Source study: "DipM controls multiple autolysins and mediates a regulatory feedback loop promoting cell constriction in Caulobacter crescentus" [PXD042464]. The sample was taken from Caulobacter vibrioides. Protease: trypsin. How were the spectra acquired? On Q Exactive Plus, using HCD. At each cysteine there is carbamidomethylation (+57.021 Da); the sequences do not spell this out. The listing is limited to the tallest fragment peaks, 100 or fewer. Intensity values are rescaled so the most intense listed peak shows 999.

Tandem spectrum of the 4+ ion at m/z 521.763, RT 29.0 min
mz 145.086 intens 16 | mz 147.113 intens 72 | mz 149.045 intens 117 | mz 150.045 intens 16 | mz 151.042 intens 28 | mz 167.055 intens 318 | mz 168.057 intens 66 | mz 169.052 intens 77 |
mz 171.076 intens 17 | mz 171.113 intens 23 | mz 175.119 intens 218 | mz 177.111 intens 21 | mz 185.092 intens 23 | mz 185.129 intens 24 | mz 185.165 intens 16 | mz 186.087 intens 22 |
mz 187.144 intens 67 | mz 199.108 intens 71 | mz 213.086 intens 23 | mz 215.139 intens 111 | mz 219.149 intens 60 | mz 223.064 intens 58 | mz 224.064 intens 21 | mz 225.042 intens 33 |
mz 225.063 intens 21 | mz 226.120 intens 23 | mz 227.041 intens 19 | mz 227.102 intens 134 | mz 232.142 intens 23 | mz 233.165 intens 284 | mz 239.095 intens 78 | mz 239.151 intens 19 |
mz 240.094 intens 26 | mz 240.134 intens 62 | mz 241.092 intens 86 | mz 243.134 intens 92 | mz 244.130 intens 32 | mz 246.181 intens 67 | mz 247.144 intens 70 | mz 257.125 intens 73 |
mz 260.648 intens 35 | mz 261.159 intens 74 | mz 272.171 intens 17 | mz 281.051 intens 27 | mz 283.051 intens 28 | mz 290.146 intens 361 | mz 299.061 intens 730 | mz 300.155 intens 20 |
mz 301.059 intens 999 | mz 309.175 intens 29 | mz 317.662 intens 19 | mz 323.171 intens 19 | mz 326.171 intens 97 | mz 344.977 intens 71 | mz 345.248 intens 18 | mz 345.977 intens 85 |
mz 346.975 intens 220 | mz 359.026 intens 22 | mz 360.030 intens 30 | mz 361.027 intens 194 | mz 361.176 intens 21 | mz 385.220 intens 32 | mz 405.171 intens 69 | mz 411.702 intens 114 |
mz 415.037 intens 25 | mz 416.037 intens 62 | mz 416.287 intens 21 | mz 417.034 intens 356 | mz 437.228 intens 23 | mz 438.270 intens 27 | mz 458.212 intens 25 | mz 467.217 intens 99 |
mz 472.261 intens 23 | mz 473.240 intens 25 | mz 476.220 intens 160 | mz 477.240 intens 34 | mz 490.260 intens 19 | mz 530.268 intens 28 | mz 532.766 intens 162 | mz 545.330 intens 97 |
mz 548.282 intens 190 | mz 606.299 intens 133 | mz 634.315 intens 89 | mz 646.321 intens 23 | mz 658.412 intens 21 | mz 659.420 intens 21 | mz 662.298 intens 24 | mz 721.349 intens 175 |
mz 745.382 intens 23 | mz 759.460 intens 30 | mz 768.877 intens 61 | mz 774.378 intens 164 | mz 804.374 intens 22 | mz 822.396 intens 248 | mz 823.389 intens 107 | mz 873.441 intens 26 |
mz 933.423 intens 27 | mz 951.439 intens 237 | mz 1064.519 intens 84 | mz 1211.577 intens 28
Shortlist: {"AGQKYPEVFIETSTKDDR": "very strong, 99%"}
Theoretical neutral mass: 2083.0222 Da | Explained intensity: 34% | Species: Caulobacter vibrioides
Interpreted peaks:
175.12  y1
290.15  y2
405.17  y3
634.32  y5
317.66  y5 2+
721.35  y6
361.18  y6 2+
822.40  y7
411.70  y7 2+
951.44  y8
476.22  y8 2+
1064.52  y9
532.77  y9 2+
1211.58  y10
606.30  y10 2+
768.88  y13 2+
257.13  b3
385.22  b4
548.28  b5
323.17  b6 2+
774.38  b7
873.44  b8
437.23  b8 2+
804.37  y7-H2O
933.42  y8-H2O
467.22  y8-H2O 2+
240.09  b3-NH3
530.27  b5-H2O
326.17  internal-PEV
473.24  internal-PEVF